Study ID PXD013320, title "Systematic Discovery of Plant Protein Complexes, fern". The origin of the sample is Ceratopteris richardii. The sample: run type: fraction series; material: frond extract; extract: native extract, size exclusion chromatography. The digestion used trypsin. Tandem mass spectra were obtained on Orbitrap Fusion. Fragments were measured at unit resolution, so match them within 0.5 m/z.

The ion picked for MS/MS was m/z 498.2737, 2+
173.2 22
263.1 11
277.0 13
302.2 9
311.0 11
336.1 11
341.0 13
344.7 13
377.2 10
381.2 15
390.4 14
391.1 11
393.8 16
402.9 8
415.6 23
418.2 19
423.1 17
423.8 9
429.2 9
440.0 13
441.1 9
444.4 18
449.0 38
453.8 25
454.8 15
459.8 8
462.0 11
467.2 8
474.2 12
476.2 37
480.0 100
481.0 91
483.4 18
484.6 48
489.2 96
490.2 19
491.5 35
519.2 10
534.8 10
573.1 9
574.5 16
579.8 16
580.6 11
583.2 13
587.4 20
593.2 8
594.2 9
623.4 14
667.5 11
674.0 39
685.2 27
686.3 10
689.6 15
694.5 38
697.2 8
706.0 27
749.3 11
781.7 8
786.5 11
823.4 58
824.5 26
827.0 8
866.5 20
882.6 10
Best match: TAETIVSFK, 95%
Modifications: none | Formula: C45H74N10O15 | Calculated mass: 994.5335 Da | Precursor error: -0.7 ppm | Share of listed intensity explained: 27% | Cleavages seen: 4 of 8 | Protein match: Protein THYLAKOID FORMATION1, chloroplastic (KP509_33G011500, A0A8T2QP39) | Position in protein: 177-185 | Residues whose order the peaks leave open: T1-A2, T4-I5, S7-K9
Peaks accounted for:
173.2 22 b2
263.1 11 n/a
277.0 13 n/a
302.2 9 b3
311.0 11 n/a
336.1 11 n/a
341.0 13 n/a
344.7 13 n/a
377.2 10 n/a
381.2 15 y3
390.4 14 n/a
391.1 11 n/a
393.8 16 n/a
402.9 8 n/a
415.6 23 n/a
418.2 19 n/a
423.1 17 n/a
423.8 9 n/a
429.2 9 n/a
440.0 13 n/a
441.1 9 n/a
444.4 18 n/a
449.0 38 n/a
453.8 25 n/a
454.8 15 n/a
459.8 8 n/a
462.0 11 n/a
467.2 8 n/a
474.2 12 n/a
476.2 37 n/a
480.0 100 y4
481.0 91 n/a
483.4 18 n/a
484.6 48 n/a
489.2 96 precursor-H2O++
490.2 19 n/a
491.5 35 n/a
519.2 10 n/a
534.8 10 n/a
573.1 9 n/a
574.5 16 n/a
579.8 16 n/a
580.6 11 n/a
583.2 13 n/a
587.4 20 n/a
593.2 8 n/a
594.2 9 n/a
623.4 14 n/a
667.5 11 n/a
674.0 39 n/a
685.2 27 n/a
686.3 10 n/a
689.6 15 n/a
694.5 38 y6
697.2 8 n/a
706.0 27 n/a
749.3 11 n/a
781.7 8 n/a
786.5 11 n/a
823.4 58 y7
824.5 26 y7 M+1
827.0 8 n/a
866.5 20 n/a
882.6 10 n/a